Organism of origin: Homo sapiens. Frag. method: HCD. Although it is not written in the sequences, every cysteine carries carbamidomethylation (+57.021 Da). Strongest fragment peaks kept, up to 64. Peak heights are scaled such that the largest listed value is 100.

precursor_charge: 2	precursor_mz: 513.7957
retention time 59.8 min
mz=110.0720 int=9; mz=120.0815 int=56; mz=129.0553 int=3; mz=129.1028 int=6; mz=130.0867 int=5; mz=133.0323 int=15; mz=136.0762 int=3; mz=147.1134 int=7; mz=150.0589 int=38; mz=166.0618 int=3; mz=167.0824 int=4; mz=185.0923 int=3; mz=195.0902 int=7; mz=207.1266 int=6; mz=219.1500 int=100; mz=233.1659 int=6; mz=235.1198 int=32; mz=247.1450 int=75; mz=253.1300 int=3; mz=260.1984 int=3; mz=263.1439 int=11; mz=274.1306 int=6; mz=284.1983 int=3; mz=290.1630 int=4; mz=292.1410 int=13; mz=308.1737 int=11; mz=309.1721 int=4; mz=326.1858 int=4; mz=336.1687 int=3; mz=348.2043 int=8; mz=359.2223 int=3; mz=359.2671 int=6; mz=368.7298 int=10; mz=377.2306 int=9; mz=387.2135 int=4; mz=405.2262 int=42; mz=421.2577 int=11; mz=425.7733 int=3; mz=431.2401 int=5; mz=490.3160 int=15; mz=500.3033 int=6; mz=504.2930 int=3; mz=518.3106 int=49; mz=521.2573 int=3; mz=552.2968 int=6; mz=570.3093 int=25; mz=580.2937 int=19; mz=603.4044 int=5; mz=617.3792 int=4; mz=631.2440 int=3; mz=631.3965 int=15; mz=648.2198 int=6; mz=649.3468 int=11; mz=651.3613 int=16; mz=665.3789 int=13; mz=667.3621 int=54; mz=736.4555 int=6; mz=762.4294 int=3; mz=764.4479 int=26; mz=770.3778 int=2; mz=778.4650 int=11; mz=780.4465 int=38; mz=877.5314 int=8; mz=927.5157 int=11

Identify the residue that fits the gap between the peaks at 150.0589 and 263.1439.
The separation is 113.0850, consistent with leucine or isoleucine (L/I) at residue mass 113.0841.

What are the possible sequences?
VFIPHGLIM
Conf.: very high, 99%

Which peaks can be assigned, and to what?
110.0720 (H immonium), 120.0815 (F immonium), 150.0589 (y1), 195.0902 (internal HG), 207.1266 (internal PH-28), 219.1500 (a2), 235.1198 (internal PH), 247.1450 (b2), 263.1439 (y2), 284.1983 (internal GLI), 292.1410 (internal PHG), 308.1737 (internal HGL), 326.1858 (b6^2+), 348.2043 (internal IPH), 405.2262 (internal IPHG), 421.2577 (internal HGLI), 518.3106 (internal PHGLI), 570.3093 (y5), 651.3613 (b6), 667.3621 (y6), 736.4555 (a7), 764.4479 (b7), 780.4465 (y7), 877.5314 (b8), 927.5157 (y8)

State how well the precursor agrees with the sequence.
m/z calculated: 513.7939. Resulting error: +3.5 ppm.

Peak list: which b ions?
b2, b6, b7 and b8.

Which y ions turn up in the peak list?
y1, y2, y5, y6, y7 and y8.

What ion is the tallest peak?
The signal at m/z 219.1500 corresponds to a2, namely the first 2 residues (VF), charge 1+, minus CO.